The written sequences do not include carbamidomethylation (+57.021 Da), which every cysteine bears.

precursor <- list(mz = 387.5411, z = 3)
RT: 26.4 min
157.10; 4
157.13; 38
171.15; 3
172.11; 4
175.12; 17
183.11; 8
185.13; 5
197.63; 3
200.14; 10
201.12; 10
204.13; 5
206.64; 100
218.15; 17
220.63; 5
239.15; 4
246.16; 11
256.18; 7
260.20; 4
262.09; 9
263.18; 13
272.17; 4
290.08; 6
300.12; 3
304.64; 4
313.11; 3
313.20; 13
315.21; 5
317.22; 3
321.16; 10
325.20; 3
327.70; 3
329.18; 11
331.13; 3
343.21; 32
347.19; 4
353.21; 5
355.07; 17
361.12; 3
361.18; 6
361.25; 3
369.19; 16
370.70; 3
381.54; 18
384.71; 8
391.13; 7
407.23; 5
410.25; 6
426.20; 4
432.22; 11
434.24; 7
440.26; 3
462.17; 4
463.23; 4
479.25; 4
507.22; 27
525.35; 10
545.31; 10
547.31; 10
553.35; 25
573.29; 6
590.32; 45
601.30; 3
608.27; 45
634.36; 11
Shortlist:
1. VRSPLTCEAK, 99%
Matched intensity: 38%
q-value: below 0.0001
From protein: DNA-directed RNA polymerase subunit beta' (rpoC, O67763)
Neutral mass: 1159.601 Da
Order not shown by the fragments: V1-R2, A9-K10
Fragment annotation:
218.15,y2
347.19,y3
507.22,y4
608.27,y5
304.64,y5 2+
361.18,y6 2+
256.18,b2
343.21,b3
172.11,b3 2+
440.26,b4
220.63,b4 2+
553.35,b5
327.70,b6 2+
200.14,y2-H2O
201.12,y2-NH3
329.18,y3-H2O
239.15,b2-NH3
325.20,b3-H2O
463.23,b8-H2O 2+
315.21,a3
525.35,a5
381.54,precursor-H2O 3+
361.12,internal CEA
391.13,internal TCE
462.17,internal TCEA

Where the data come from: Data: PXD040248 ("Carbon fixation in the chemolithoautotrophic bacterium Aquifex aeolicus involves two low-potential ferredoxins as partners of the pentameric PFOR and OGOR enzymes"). Sampled organism(s): Aquifex aeolicus. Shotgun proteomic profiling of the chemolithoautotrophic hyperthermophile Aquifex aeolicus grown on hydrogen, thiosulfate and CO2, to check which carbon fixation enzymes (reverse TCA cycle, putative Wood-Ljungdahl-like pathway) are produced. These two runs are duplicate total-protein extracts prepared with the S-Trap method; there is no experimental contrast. Conditions of this sample: strain: VF5; material: cells; medium: SME mineral medium with H2/CO2 and thiosulfate; time: late exponential phase; extract: soluble fraction. Proteins were subjected to digestion with trypsin. Fragmentation was carried out by HCD, with Q Exactive as the instrument.